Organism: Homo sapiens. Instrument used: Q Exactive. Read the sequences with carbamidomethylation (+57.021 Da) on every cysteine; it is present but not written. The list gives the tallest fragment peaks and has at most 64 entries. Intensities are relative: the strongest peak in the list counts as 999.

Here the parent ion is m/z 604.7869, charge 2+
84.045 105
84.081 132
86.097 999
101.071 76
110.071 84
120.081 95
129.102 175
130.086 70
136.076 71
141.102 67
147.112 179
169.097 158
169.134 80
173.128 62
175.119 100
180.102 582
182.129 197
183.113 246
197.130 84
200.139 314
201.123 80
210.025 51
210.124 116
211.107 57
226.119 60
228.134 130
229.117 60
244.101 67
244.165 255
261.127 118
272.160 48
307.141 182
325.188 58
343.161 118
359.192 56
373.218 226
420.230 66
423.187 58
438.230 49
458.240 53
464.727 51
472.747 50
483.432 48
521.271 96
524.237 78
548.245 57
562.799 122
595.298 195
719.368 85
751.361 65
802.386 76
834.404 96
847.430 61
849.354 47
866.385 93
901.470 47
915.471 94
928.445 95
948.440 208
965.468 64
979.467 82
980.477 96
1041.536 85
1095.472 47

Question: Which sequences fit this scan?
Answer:
#1 LM(ox)NDIADICK (99%)

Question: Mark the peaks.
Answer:
y1: 147.112
y2: 307.141
y3: 420.230
y6: 719.368
y7: 834.404
y8: 948.440
y9: 1095.472
y9++: 548.245
b2: 261.127
y1-H2O: 129.102
y1-NH3: 130.086
b2-CH4SO: 197.130
int NDI: 343.161
immonium K-NH3: 84.081
immonium L/I: 86.097

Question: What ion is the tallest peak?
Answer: The peak at m/z 86.097 is the ion immonium L/I, which here means the immonium ion of leucine or isoleucine.

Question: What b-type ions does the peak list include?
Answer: b2.

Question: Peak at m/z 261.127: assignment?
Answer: m/z 261.127 is b2: the first 2 residues (LM), charge 1+.

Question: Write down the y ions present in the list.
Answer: y1, y2, y3, y6, y7, y8 and y9.